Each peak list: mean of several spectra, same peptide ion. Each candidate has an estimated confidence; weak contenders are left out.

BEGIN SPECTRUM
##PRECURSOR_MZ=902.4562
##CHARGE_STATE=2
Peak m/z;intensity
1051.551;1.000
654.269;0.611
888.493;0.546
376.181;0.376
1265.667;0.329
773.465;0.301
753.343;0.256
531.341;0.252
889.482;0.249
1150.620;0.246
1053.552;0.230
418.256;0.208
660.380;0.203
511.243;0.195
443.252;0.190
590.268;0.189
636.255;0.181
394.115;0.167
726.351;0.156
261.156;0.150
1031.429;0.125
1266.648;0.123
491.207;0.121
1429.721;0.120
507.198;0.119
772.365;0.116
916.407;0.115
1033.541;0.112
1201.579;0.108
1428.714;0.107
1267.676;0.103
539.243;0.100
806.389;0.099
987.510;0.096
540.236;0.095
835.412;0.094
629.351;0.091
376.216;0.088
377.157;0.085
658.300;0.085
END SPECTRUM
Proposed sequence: FLDYDVYDLELTAVK
Estimated probability: 99%
Modifications: none
Elemental formula: C85H126N16O27
Calculated mass: 1802.8978 Da
Residues whose order the peaks leave open: F1-L2, T12-K15
Labelled peaks: 418.256 -> y4, 531.341 -> y5, 660.380 -> y6, 773.465 -> y7, 888.493 -> y8, 1051.551 -> y9, 1150.620 -> y10, 1265.667 -> y11, 1428.714 -> y12, 772.365 -> y13++, 261.156 -> b2, 376.181 -> b3, 539.243 -> b4, 654.269 -> b5, 753.343 -> b6, 916.407 -> b7, 1031.429 -> b8, 1033.541 -> y9-H2O, 636.255 -> b5-H2O, 511.243 -> a4, 394.115 -> internal-DYD, 507.198 -> internal-LDYD, 889.482 -> y8 M+1, 1429.721 -> y12 M+1

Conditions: Taxonomy: Zea mays. Peptides were fragmented with CID.